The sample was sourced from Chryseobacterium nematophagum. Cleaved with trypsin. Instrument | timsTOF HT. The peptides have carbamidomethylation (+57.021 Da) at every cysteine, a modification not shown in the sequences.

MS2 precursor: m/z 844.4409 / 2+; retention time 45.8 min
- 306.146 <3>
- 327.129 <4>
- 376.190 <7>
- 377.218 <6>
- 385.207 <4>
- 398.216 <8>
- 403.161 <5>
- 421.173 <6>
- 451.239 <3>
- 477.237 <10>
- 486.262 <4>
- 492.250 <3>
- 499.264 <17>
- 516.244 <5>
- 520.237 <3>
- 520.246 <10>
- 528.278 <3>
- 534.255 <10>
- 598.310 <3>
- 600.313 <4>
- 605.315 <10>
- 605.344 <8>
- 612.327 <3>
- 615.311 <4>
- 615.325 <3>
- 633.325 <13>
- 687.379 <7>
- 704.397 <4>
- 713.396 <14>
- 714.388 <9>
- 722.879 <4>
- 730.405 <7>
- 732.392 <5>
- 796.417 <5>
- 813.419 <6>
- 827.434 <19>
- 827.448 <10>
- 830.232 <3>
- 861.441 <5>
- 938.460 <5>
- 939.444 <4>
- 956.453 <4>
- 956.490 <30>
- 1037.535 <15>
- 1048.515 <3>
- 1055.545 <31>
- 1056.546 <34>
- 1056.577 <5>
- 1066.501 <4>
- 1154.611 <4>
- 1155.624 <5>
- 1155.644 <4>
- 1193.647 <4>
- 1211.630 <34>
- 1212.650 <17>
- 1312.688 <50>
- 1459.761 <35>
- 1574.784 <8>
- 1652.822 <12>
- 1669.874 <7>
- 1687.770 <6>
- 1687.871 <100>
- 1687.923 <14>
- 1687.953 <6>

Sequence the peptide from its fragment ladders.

Taking the precursor at m/z 844.4409 with its charge of 2+, we get a neutral mass of 1686.867 Da.

With water plus a proton (19.018) as the starting point, the y ladder from the C-terminus reads:
y? 398.216: +379.198 = an unassigned stretch
y? 499.264: +101.048 = T
y? 713.396: +214.132 = possibly L/I + T
y? 827.434: +114.038 = N
y? 956.490: +129.056 = a gap consistent with E
y? 1055.545: +99.055 = V
y? 1154.611: +99.066 = V
y? 1211.630: +57.019 = G
y? 1312.688: +101.058 = T
y? 1459.761: +147.073 = F
y? 1574.784: +115.023 = D
Spacing between the final y ion and MH+: 113.09 = L/I

Series: b; read from: N-terminus; start: a proton (1.007):
b? 376.190: +375.183 = an unassigned stretch
b? 477.237: +101.047 = T
b? 534.255: +57.018 = G
b? 633.325: +99.070 = V
b? 732.392: +99.067 = V
b? 861.441: +129.049 = a gap consistent with E

Together the steps give LDFTGVV(129.049 Da)N(214.132 Da)T(379.198 Da), with each open stretch written as its mass. Any L could be I.

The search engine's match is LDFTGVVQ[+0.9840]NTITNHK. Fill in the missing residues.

The gap of 129.049 is Q[+0.9840], calculated 129.043.
The gap of 214.132 is TI, calculated 214.132.
The gap of 379.198 is NHK, calculated 379.197.
Whole peptide: calculated 1686.858 Da, measured 1686.867.

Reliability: near certain, 98%
Fragment matches: prec = 1687.871; y12 = 1312.688; y13 = 1459.761; y11 = 1211.630; y9 iso1 = 1056.546; y9 = 1055.545; y8 = 956.490; y7 = 827.434; y4 = 499.264; y9-H2O = 1037.535; y6 = 713.396; b6 = 633.325; b4 = 477.237; b5 = 534.255; b7-H2O = 714.388; y14 = 1574.784; y3 = 398.216; b3 = 376.190; int DFTG = 421.173; b5-H2O = 516.244; b7 = 732.392; b8 = 861.441; y10 iso1 = 1155.624; y8-H2O = 938.460; y8-NH3 = 939.444; y10 = 1154.611; b6-H2O = 615.311; y11-H2O = 1193.647; a7 = 704.397; int GVVQ[+0.9840] = 385.207; y9^2 = 528.278; int FTG = 306.146